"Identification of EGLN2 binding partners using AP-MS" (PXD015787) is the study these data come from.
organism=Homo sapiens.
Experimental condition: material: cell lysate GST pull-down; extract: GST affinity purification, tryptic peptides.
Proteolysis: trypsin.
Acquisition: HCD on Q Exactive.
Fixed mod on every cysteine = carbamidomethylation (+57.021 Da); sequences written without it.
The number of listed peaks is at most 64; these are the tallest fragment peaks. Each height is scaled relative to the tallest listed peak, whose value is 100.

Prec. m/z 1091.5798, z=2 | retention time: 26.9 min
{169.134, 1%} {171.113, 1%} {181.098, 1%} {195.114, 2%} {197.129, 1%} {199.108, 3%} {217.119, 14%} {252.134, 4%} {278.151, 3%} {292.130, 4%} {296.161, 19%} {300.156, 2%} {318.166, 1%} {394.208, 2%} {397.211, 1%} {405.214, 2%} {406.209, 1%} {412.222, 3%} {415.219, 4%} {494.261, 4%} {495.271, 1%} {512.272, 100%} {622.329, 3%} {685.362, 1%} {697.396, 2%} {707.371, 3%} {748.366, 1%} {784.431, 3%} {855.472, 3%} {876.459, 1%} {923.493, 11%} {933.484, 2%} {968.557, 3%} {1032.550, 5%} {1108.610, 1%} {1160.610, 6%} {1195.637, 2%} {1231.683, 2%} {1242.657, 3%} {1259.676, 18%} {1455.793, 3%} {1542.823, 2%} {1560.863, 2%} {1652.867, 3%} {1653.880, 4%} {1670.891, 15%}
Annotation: 512.272 is y5, 296.161 is internal-PPT, 1259.676 is b12, 1670.891 is b16, 217.119 is y2, 923.493 is y9, 1160.610 is b11, 1032.550 is b10, 292.130 is b2, 494.261 is y5-H2O, 1653.880 is b16-NH3, 415.219 is y4, 1455.793 is b14, 1652.867 is b16-H2O, 412.222 is internal-PVSQ, 199.108 is y2-H2O, 278.151 is internal-PPT-H2O, 1242.657 is b12-NH3, 1542.823 is b15, 195.114 is internal-PP, 300.156 is y3-H2O, 1231.683 is y12-H2O, 933.484 is b9, 405.214 is b3, 169.134 is internal-VP-CO, 748.366 is b7, 318.166 is y3, 197.129 is internal-VP, 397.211 is y4-H2O, 876.459 is b8
Interpretation: YQLASGQKGVQVPVSQPPTPT - 99%
Mods: none | Precursor mass error: +0.9 ppm | Residues whose order the peaks leave open: Y1-Q2, A4-Q7, P13-V14, P20-T21